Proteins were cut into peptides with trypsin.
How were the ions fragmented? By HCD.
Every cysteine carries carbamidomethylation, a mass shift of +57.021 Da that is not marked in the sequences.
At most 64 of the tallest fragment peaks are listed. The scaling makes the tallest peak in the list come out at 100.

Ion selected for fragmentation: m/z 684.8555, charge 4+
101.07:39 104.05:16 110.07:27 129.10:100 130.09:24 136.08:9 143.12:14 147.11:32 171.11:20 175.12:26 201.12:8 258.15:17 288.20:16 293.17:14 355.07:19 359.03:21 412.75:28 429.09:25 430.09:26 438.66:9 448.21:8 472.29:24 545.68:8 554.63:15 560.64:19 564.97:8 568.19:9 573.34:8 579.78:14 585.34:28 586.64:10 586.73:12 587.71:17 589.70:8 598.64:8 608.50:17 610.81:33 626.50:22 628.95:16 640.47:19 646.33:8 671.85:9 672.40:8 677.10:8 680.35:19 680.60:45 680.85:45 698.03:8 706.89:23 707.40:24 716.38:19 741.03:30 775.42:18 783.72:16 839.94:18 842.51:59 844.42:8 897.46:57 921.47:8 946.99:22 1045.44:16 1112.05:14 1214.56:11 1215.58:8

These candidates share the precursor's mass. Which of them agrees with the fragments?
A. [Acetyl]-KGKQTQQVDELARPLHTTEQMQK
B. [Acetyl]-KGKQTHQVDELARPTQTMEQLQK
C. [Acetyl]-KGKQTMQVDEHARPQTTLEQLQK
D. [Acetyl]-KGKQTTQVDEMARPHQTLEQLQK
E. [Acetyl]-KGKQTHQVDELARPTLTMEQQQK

Choose C, [Acetyl]-KGKQTMQVDEHARPQTTLEQLQK.

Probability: 98%
Peaks accounted for:
147.11 → y1 +K
706.89 → y12++
775.42 → y13++ +H
839.94 → y14++ +E
897.46 → y15++ +D
598.64 → y15+++
946.99 → y16++ +V
171.11 → b1 +[Acetyl]-K
585.34 → b5
293.17 → b5++
716.38 → b6 +M
844.42 → b7 +Q
698.03 → b18+++
741.03 → b19+++ +E
783.72 → b20+++ +Q
129.10 → y1-H2O
130.09 → y1-NH3
258.15 → y2-NH3
143.12 → a1
680.35 → precursor-H2O++++
680.60 → precursor-NH3++++
101.07 → immonium Q
104.05 → immonium M
110.07 → immonium H
680.85 → precursor-NH3++++ iso1
707.40 → y12++ iso1